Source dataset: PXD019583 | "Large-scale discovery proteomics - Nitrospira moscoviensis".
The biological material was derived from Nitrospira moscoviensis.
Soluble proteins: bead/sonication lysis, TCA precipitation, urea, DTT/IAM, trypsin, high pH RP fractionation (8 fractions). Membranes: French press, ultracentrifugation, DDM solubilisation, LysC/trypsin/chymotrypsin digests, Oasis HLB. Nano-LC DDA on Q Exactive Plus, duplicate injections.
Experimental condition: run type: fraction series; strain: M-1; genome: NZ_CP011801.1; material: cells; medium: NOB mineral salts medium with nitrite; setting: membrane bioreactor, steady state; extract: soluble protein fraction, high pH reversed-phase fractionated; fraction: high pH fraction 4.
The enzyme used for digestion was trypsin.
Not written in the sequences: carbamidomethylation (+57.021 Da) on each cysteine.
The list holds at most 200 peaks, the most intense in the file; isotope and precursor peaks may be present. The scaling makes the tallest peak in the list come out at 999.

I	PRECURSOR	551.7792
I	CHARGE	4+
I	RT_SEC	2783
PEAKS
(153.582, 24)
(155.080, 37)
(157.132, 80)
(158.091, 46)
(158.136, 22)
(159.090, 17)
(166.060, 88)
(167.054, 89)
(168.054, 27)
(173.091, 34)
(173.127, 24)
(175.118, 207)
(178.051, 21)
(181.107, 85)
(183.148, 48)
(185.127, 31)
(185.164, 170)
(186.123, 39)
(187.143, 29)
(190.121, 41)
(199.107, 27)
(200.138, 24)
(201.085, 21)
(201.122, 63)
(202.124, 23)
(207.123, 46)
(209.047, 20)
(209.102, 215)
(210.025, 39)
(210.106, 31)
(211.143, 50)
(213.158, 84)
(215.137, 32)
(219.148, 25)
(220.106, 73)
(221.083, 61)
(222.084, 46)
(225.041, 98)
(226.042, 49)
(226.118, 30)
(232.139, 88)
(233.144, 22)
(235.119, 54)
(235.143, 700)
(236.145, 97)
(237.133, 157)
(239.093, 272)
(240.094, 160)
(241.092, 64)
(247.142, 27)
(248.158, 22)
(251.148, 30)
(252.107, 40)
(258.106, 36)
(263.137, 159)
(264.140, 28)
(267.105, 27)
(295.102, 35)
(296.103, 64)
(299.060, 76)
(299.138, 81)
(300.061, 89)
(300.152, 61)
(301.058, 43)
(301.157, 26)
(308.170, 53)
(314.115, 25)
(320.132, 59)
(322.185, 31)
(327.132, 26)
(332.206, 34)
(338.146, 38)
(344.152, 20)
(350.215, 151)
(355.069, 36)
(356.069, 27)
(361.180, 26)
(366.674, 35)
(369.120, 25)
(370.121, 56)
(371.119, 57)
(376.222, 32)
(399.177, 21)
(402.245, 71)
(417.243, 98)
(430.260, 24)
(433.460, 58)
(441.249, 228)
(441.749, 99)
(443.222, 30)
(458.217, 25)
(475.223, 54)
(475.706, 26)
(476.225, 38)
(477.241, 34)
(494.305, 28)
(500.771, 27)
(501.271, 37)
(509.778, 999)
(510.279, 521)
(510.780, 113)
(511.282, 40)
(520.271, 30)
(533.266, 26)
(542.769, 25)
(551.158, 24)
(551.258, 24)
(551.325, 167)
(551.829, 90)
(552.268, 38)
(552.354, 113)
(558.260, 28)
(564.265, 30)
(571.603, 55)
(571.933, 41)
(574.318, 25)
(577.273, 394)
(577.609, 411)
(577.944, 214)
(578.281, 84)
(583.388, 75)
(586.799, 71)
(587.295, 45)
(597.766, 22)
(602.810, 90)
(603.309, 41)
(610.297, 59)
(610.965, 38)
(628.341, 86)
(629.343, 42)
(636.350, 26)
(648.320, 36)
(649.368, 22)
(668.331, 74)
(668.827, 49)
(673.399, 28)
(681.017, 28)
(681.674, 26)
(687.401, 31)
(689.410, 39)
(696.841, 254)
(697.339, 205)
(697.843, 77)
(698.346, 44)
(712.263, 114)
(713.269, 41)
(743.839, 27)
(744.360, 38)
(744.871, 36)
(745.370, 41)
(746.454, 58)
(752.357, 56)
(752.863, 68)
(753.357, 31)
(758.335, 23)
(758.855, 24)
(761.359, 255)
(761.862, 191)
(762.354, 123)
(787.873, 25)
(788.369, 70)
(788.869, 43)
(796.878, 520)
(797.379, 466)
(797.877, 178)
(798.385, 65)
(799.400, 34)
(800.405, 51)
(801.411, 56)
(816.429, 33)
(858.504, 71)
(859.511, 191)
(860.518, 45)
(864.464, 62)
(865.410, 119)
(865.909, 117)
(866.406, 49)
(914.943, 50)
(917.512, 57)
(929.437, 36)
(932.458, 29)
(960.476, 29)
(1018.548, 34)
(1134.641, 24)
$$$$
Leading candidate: YVIVHAEGMADHPRPELGGR, almost certain
PTMs: none | Chemical formula: C96H150N30O28S | Calculated mass: 2203.0957 Da | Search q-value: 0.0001 | Source protein: Putative 2,3-bisphosphoglycerate-independent phosphoglycerate mutase (apgM, A0A0K2GIS0) | Residues: 3-22 | Taxon: Nitrospira moscoviensis | Neutral mass: 2203.088 Da | Stretches of unproven order: A10-D11, P13-R14, P15-E16, L17-G18
Peak labels:
175.118,y1
232.139,y2
402.245,y4
628.341,y6
441.249,y8^2
1018.548,y9
509.778,y9^2
602.810,y11^2
668.331,y12^2
696.841,y13^2
761.359,y14^2
796.878,y15^2
865.410,y16^2
577.273,y16^3
914.943,y17^2
610.297,y17^3
681.017,y19^3
263.137,b2
376.222,b3
158.091,y1-NH3
864.464,y8-NH3
500.771,y9-H2O^2
501.271,y9-NH3^2
752.357,y14-H2O^2
787.873,y15-H2O^2
788.369,y15-NH3^2
235.143,a2
173.091,internal-AE-CO
181.107,internal-HA-CO
185.164,internal-VI-CO
201.085,internal-AE
207.123,internal-HP-CO
209.102,internal-HA
213.158,internal-VI
235.119,internal-HP
237.133,internal-VH
240.094,internal-AEG-H2O
258.106,internal-AEG
300.152,internal-ELG
308.170,internal-VHA
320.132,internal-HAE-H2O
338.146,internal-HAE
350.215,internal-IVH
210.106,internal-HA isotope
233.144,y2 isotope
236.145,a2 isotope
264.140,b2 isotope
301.157,internal-ELG isotope
441.749,y8^2 isotope
510.279,y9^2 isotope
510.780,y9^2 2nd isotope
511.282,y9^2 3rd isotope
577.609,y16^3 isotope
577.944,y16^3 2nd isotope
578.281,y16^3 3rd isotope
603.309,y11^2 isotope
629.343,y6 isotope
668.827,y12^2 isotope
697.339,y13^2 isotope
697.843,y13^2 2nd isotope
698.346,y13^2 3rd isotope
752.863,y14-H2O^2 isotope
761.862,y14^2 isotope
788.869,y15-NH3^2 isotope
797.379,y15^2 isotope
797.877,y15^2 2nd isotope
798.385,y15^2 3rd isotope
865.909,y16^2 isotope
866.406,y16^2 2nd isotope